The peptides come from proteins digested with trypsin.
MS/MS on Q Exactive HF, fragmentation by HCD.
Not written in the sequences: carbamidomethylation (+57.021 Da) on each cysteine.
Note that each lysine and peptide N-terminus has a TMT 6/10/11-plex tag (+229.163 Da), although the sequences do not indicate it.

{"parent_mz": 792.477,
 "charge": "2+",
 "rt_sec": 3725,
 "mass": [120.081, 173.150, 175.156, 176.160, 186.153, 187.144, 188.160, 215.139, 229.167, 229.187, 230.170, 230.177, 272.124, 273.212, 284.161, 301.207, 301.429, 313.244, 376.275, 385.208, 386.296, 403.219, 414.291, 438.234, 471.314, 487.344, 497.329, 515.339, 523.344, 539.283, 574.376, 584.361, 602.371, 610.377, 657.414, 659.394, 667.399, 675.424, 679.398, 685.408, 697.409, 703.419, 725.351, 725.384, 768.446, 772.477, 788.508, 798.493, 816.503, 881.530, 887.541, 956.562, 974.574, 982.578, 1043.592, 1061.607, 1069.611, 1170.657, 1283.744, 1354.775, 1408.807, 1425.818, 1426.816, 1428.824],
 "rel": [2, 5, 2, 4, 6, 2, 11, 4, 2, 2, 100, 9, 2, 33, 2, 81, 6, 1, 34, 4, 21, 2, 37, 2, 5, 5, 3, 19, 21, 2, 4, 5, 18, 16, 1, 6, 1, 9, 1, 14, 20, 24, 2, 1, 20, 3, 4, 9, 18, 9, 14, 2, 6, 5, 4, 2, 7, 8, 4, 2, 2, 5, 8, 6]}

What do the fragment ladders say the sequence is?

Precursor record: m/z 792.477 | charge 2+ | neutral mass 1582.939 Da.

Starting from water plus a proton (19.018), the y series reads from the C-terminus:
y1 376.275: +357.257 = K(+229.16)
y2 523.344: +147.069 = F
y3 610.377: +87.033 = S
y4 697.409: +87.032 = S
y5 768.446: +71.037 = A
y6 881.530: +113.084 = L/I
y7 982.578: +101.048 = T
y8 1069.611: +87.033 = S
y9 1170.657: +101.046 = T
y10 1283.744: +113.087 = L/I
Spacing between the final y ion and MH+: 300.20 = A with the terminal +229.16

The b ladder begins at 1.007 (a proton) and is read from the N-terminus:
b1 301.207: +300.200 = A with the terminal +229.16
b2 414.291: +113.084 = L/I
b3 515.339: +101.048 = T
b4 602.371: +87.032 = S
b5 703.419: +101.048 = T
b6 816.503: +113.084 = L/I
b7 887.541: +71.038 = A
b8 974.574: +87.033 = S
b9 1061.607: +87.033 = S
Difference between MH+ less water and the last b ion: 504.33 = a gap that fits F + K(+229.16) (order open)

With a calculated mass of 1582.934 Da, AITSTLASSFK is the matched peptide. Caveat: nothing in these steps tells L from I.

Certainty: confident
Assignments:
- 120.081: Imm-F
- 187.144: internal IT-CO
- 215.139: internal IT
- 230.170: tag ion
- 273.212: a1
- 301.207: b1
- 376.275: y1
- 386.296: a2
- 403.219: internal ITST
- 414.291: b2
- 487.344: a3
- 497.329: b3-H2O
- 515.339: b3
- 523.344: y2
- 574.376: a4
- 584.361: b4-H2O
- 602.371: b4
- 610.377: y3
- 675.424: a5
- 679.398: y4-H2O
- 685.408: b5-H2O
- 697.409: y4
- 703.419: b5
- 768.446: y5
- 788.508: a6
- 798.493: b6-H2O
- 816.503: b6
- 881.530: y6
- 887.541: b7
- 956.562: b8-H2O
- 974.574: b8
- 982.578: y7
- 1043.592: b9-H2O
- 1061.607: b9
- 1069.611: y8
- 1170.657: y9
- 1283.744: y10